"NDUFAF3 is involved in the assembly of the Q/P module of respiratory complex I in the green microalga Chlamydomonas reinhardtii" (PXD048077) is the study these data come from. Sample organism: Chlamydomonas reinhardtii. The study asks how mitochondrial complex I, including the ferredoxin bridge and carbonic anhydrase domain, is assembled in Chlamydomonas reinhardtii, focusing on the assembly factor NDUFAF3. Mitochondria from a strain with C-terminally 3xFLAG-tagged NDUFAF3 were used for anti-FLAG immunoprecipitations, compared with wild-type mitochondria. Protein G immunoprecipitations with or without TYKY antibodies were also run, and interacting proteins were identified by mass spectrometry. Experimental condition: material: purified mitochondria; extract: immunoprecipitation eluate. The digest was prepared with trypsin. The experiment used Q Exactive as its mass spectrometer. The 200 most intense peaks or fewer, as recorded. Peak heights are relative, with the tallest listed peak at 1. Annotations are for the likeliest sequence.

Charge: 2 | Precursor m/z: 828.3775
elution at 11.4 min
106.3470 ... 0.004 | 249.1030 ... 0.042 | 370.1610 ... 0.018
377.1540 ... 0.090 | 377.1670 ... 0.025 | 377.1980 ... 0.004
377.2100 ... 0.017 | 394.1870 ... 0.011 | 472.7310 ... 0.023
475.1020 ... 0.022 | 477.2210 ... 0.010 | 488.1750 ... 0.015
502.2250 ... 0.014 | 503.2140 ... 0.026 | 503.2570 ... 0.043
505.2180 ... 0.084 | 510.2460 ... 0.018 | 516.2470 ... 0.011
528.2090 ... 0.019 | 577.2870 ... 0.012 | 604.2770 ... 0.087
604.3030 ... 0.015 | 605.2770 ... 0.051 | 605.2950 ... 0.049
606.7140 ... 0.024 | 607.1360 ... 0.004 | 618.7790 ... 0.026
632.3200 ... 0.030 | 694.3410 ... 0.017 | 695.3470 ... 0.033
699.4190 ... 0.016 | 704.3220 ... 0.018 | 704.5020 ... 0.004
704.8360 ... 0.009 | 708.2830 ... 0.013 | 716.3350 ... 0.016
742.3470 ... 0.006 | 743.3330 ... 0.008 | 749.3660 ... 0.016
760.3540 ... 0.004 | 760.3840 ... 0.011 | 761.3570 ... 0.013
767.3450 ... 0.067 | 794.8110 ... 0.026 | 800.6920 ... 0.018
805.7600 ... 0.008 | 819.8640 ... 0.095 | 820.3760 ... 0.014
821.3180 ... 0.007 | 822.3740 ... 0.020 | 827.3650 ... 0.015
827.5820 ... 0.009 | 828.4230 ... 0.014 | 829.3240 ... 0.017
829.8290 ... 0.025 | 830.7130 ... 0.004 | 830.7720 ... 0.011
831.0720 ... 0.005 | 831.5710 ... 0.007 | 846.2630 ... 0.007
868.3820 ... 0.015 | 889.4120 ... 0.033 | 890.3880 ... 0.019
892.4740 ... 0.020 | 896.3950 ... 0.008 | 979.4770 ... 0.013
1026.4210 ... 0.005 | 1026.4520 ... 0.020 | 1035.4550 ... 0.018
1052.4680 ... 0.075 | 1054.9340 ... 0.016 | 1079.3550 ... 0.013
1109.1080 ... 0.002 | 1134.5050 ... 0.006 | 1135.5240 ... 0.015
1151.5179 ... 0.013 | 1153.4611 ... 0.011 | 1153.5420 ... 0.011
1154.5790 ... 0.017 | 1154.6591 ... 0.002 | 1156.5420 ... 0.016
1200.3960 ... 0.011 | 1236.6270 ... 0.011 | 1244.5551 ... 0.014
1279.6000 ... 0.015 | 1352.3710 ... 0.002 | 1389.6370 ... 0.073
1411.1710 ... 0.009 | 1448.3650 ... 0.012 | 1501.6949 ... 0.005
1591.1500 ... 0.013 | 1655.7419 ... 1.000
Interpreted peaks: y4 503.2570 | y6 760.3540 | y7 889.4120 | y8 1052.4680 | y9 1151.5179 | y10 1279.6000 | y11++ 704.3220 | b2 249.1030 | b3 377.1540 | b4 505.2180 | b5 604.2770 | b6 767.3450 | b7 896.3950 | y6-H2O 742.3470 | y6-NH3 743.3330 | y8-NH3 1035.4550 | y9-NH3 1134.5050 | y11-H2O 1389.6370 | a4 477.2210 | p-NH3++ 819.8640 | p 1655.7419 | b5 isotope 605.2770
Putative peptide: (-17.03)-QHQQVYEEQQEAR
How sure: very strong, 99%
PTMs: cyclisation to pyroglutamate on the N-terminus
Molecular formula: C69H102N22O26
Monoisotopic mass: 1654.7336 Da
Explained intensity: 65%
Bonds covered: 7 of 12
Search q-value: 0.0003
Order not shown by the fragments: Q1-H2, E8-Q9, Q10-R13